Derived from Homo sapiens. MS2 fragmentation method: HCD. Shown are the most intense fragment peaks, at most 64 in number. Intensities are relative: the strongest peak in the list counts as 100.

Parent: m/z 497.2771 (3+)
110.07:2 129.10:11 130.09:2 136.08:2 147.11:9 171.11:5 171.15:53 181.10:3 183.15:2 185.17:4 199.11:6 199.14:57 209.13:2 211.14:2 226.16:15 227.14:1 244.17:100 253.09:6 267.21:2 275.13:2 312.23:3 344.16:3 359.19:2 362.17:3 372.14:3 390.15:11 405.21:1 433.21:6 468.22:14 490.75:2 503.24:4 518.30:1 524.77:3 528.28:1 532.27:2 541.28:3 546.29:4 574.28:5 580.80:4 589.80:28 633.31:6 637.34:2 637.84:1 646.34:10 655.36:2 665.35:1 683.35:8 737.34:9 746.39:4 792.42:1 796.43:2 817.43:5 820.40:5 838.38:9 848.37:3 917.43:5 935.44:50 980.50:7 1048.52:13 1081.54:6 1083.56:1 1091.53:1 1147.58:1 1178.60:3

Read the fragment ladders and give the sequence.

Precursor m/z 497.2771, charge 3+, neutral mass 1488.809 Da.

y series, reading in from the C-terminus, initial value water plus a proton (19.018):
y1 147.11: +128.09 = K
y2 244.17: +97.06 = P
y3 359.19: +115.02 = D
y5 633.31: +274.12 = possibly H + H
y6 746.39: +113.08 = L/I
y7 817.43: +71.04 = A
y8 980.50: +163.07 = Y
y9 1081.54: +101.04 = T
y10 1178.60: +97.06 = P
Last y ion to whole peptide (MH+): 311.22 = a gap, left open

b ions read from the N-terminal end; the starting point is a proton (1.007):
b2 199.14: +198.13 = possibly V + V
b3 312.23: +113.09 = L/I

So far the sequence reads [gap 198.13]LPTYAL[gap 274.12]DPK, with masses in place of the unread parts. I and L are not distinguished.

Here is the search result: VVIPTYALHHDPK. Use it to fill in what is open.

VV accounts for the 198.13 gap (calc. 198.137).
HH accounts for the 274.12 gap (calc. 274.118).
Total: 1488.809 Da calculated, 1488.809 Da from the precursor.

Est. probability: 99%
Fragment matches:
ion	m/z
Imm-H	110.07
y1-H2O+	129.10
y1-NH3+	130.09
Imm-Y	136.08
y1+	147.11
internal-PT-CO	171.11
a2+	171.15
internal-PT-H2O	181.10
internal-IP-CO	183.15
internal-PT	199.11
b2+	199.14
internal-IP	211.14
y2-H2O+	226.16
y2-NH3+	227.14
y2+	244.17
internal-HD	253.09
internal-HH	275.13
b3+	312.23
internal-PTY-H2O	344.16
y3+	359.19
internal-PTY	362.17
internal-HHD	390.15
internal-PTYA	433.21
y8++	490.75
internal-LHHD	503.24
y9-H2O++	532.27
y9++	541.28
y10-H2O++	580.80
y10++	589.80
y5+	633.31
y11-H2O++	637.34
y11-NH3++	637.84
y11++	646.34
internal-PTYALH	683.35
y6+	746.39
y7+	817.43
y8+	980.50
y9+	1081.54
y10+	1178.60